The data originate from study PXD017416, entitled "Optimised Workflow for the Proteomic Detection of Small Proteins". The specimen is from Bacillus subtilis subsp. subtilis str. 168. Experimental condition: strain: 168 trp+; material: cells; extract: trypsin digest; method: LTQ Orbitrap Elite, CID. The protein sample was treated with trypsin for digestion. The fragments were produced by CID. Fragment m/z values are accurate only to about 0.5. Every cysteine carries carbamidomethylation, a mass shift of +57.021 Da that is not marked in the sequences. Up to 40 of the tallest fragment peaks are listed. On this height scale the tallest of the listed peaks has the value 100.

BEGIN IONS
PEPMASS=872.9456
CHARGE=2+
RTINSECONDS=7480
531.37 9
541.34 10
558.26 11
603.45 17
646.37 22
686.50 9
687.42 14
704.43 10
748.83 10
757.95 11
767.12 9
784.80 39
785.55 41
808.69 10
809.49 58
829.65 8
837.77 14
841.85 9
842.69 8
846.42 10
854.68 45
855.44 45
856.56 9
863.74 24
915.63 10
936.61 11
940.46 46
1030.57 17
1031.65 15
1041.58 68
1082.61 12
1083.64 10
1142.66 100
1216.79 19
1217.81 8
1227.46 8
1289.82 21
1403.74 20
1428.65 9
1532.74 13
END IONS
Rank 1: unknown
Measured neutral mass: 1743.877 Da